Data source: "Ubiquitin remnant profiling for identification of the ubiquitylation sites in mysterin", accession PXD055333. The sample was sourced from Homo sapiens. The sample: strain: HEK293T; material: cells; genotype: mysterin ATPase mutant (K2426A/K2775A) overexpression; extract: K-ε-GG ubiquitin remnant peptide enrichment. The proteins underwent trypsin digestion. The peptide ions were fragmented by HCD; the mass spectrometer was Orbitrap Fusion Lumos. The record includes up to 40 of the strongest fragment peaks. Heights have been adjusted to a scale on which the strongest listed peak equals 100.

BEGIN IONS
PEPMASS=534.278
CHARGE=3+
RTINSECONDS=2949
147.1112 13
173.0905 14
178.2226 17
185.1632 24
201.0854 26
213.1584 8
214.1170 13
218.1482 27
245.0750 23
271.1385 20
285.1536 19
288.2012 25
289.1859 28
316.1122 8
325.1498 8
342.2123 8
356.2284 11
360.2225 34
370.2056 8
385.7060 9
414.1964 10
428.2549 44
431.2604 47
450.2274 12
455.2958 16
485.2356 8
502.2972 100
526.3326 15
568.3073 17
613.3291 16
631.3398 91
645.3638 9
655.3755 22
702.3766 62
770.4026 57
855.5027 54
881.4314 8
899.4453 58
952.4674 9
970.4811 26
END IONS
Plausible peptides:
  IK[+114.0429]VAEDEAEAAAAAK [very strong]
Modifications: a diglycine remnant of ubiquitin on K2
Chemical formula: C67H113N19O26
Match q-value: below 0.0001
Protein: Amino acid transporter heavy chain SLC3A2 (SLC3A2, P08195)
Taxon: Homo sapiens
Order taken from the database: I1-K2
Labelled peaks: y1 = 147.1112, y2 = 218.1482, y3 = 289.1859, y4 = 360.2225, y5 = 431.2604, y6 = 502.2972, y7 = 631.3398, y8 = 702.3766, b2 = 356.2284, b3 = 455.2958, b4 = 526.3326, b5 = 655.3755, b6 = 770.4026, b6++ = 385.7060, b7 = 899.4453, b7++ = 450.2274, b8 = 970.4811, y4-H2O = 342.2123, y7-H2O = 613.3291, b7-H2O = 881.4314, b8-H2O = 952.4674, int. AE-CO = 173.0905, int. AE = 201.0854, int. AAA = 214.1170, int. ED = 245.0750, int. AAAA = 285.1536, int. AED = 316.1122